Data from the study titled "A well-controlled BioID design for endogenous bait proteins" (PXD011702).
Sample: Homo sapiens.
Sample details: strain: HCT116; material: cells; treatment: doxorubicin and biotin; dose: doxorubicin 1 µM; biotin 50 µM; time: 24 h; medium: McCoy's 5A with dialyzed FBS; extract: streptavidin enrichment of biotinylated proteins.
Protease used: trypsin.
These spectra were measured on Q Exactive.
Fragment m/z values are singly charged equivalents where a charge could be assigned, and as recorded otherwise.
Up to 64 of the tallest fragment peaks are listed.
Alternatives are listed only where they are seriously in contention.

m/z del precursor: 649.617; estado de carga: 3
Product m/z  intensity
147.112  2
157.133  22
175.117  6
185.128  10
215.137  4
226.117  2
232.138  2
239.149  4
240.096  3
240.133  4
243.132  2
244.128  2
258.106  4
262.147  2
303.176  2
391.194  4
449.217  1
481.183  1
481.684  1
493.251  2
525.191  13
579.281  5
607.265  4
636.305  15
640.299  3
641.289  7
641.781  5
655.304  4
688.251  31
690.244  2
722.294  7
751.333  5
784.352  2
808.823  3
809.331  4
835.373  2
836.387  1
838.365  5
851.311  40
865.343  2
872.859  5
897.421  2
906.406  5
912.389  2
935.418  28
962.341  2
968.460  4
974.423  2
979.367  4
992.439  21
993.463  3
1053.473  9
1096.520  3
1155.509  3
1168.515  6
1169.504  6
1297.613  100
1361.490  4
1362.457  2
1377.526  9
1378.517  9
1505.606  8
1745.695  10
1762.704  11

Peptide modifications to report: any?
Yes. Reportable: cysteinylation on C13.

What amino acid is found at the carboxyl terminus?
R, that is, arginine.

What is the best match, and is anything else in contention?
ALEQKPDDAQYYC(cys)QR (good, 90%)

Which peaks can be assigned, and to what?
a2 157.133, y1 175.117, b2 185.128, y2 303.176, b8 2+ 449.217, y3 525.191, y4 688.251, y12-NH3 2+ 808.823, y12-NH3 2+ isotope 809.331, y5 851.311, y13-H2O 2+ 872.859, b8 897.421, y6-NH3 962.341, b9 968.460, y6 979.367, b10 1096.520, y10 1377.526, y11 1505.606, y13-NH3 1745.695, y13 1762.704

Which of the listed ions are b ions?
b2, b8, b9 and b10.